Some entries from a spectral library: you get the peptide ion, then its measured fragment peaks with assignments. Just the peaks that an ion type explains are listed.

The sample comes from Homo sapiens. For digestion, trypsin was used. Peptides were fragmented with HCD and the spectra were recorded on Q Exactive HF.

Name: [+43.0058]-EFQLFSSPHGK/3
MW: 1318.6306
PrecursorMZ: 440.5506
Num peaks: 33
120.081 100 immonium F
129.102 6 y1-H2O
130.086 3 y1-NH3
145.061 25 a1
147.113 5 y1
173.056 28 b1
195.087 3 int. HG
204.134 10 y2
233.165 12 int. LF-CO
235.121 9 int. PH
261.160 3 int. LF
263.142 2 y5++
276.134 27 int. FQ
302.114 3 b2-H2O
320.124 4 b2
323.182 2 y3-H2O
341.193 14 y3
380.191 6 y7++
389.219 4 int. FQL
409.182 3 int. SSPH
420.235 9 y4-H2O
431.156 2 b3-NH3
438.246 26 y4
491.758 4 y9-H2O++
492.255 5 y9-NH3++
507.263 3 y5-H2O
525.278 10 y5
594.302 3 y6-H2O
612.309 34 y6
741.371 3 y7-H2O
759.378 24 y7
872.461 17 y8
983.500 2 y9-NH3
Certainty: 90%